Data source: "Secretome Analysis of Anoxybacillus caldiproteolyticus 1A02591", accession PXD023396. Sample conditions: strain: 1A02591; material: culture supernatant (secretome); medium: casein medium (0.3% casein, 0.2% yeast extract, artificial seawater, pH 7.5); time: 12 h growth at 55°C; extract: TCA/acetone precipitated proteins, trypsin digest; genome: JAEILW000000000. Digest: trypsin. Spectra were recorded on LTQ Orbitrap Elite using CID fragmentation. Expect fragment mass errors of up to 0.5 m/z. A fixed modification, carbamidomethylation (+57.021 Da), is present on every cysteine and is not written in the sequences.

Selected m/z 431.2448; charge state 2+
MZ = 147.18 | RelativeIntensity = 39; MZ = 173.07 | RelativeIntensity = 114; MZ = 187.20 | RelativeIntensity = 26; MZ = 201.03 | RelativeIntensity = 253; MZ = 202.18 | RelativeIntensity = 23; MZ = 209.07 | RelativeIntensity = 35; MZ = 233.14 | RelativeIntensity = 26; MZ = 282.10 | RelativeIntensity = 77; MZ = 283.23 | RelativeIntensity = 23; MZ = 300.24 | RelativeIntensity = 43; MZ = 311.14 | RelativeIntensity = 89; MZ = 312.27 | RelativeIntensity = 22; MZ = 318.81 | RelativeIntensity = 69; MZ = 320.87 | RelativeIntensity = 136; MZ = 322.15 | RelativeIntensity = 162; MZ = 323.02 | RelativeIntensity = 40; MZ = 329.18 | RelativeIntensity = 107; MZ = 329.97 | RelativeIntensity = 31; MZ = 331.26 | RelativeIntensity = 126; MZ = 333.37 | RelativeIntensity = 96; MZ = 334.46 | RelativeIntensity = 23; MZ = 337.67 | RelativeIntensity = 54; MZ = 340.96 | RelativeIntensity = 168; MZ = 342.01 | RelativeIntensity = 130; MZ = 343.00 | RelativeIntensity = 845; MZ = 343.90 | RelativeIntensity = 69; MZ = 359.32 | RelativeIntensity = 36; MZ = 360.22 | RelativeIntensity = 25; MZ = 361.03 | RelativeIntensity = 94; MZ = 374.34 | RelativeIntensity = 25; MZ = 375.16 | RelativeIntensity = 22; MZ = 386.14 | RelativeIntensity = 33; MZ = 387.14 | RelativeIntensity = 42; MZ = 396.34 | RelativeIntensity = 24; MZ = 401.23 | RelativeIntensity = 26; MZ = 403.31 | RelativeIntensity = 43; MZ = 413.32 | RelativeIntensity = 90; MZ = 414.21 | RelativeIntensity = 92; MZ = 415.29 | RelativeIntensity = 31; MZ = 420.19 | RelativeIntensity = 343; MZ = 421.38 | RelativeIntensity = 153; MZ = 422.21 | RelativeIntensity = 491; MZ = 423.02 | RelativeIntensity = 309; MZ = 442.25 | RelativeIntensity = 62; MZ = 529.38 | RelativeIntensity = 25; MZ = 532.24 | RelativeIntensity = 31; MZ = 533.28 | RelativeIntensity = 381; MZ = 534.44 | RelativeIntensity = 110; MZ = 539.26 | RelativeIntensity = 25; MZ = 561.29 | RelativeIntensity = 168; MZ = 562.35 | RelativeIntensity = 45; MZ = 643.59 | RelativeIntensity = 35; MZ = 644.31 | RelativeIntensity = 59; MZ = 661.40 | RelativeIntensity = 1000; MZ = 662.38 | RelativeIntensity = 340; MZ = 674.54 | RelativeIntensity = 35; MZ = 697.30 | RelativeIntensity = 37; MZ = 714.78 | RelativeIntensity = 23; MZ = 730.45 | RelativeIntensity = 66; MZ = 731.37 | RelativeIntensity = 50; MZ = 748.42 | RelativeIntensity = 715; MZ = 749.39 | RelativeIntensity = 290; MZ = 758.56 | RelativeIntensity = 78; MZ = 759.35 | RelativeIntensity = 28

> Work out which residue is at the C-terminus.
K (lysine).

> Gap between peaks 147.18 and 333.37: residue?
They sit 186.19 apart, and that matches tryptophan (W) (residue mass 186.08).

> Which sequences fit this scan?
ISQLSWK
Match confidence: 0.99
Other candidates: -

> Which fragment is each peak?
- 147.18: y1
- 173.07: a2
- 201.03: b2
- 311.14: b3-18
- 322.15: y5-18(2+)
- 329.18: b3
- 331.26: y5(2+)
- 333.37: y2
- 420.19: y3
- 422.21: prec-18(2+)
- 442.25: b4
- 529.38: b5
- 533.28: y4
- 534.44: y4 13C
- 644.31: y5-17
- 661.40: y5
- 662.38: y5 13C
- 697.30: b6-18
- 730.45: y6-18
- 748.42: y6
- 749.39: y6 13C

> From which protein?
2-oxoglutarate ferredoxin oxidoreductase subunit alpha (HNR31_003389, A0A7V9Z9W7), residues 2 to 8.